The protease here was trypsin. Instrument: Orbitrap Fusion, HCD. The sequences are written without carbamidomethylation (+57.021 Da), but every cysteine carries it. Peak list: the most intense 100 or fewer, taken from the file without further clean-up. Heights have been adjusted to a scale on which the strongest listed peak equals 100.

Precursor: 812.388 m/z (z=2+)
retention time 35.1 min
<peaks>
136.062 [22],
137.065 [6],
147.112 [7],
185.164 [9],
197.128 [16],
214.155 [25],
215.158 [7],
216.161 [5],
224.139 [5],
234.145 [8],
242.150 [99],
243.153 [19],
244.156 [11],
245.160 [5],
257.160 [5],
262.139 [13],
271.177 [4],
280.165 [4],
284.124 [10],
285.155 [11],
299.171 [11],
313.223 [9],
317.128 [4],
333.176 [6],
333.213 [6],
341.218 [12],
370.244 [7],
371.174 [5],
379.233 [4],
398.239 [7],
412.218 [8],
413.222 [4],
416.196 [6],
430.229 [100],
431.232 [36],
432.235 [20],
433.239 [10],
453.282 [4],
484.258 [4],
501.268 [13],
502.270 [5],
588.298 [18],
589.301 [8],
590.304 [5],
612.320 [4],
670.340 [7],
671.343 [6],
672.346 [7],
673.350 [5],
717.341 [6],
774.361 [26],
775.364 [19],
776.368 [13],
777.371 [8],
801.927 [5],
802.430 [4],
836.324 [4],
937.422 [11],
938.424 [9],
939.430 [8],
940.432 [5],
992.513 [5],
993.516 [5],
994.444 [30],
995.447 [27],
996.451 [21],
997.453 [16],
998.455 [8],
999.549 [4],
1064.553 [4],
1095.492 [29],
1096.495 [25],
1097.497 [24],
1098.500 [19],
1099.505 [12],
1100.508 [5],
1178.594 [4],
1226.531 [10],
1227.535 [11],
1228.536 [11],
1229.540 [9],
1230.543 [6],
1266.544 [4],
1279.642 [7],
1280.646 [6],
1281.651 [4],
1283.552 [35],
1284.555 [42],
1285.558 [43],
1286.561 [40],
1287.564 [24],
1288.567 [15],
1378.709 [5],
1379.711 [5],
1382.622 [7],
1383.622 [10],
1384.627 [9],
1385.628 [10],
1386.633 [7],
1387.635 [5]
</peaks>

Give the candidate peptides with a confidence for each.
1. GAIVGMTGYGESAPADK - 0.99

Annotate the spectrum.
y1 = 147.11 | a3 = 214.16 | a3+i = 215.16 | b3-18 = 224.14 | b3 = 242.15 | b3+i = 243.15 | y2 = 262.14 | PAD internal = 284.12 | a4 = 313.22 | y3 = 333.18 | b4 = 341.22 | a5 = 370.24 | b5 = 398.24 | y4-18 = 412.22 | y4-18+i = 413.22 | y4 = 430.23 | y4+i = 431.23 | y4+2i = 432.24 | y4+3i = 433.24 | y5 = 501.27 | y5+i = 502.27 | y6 = 588.30 | y6+i = 589.30 | y6+2i = 590.30 | b7-18 = 612.32 | y7 = 717.34 | y8 = 774.36 | y8+i = 775.36 | y8+2i = 776.37 | y8+3i = 777.37 | y9 = 937.42 | y9+i = 938.42 | y9+2i = 939.43 | y9+3i = 940.43 | y10 = 994.44 | y10+i = 995.45 | y10+2i = 996.45 | y10+3i = 997.45 | y11 = 1095.49 | y11+i = 1096.50 | y11+2i = 1097.50 | y11+3i = 1098.50 | y12 = 1226.53 | y12+i = 1227.54 | y12+2i = 1228.54 | y12+3i = 1229.54 | y13 = 1283.55 | y13+i = 1284.56 | y13+2i = 1285.56 | y13+3i = 1286.56 | y14 = 1382.62 | y14+i = 1383.62 | y14+2i = 1384.63 | y14+3i = 1385.63

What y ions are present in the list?
y1, y2, y3, y4, y5, y6, y7, y8, y9, y10, y11, y12, y13 and y14.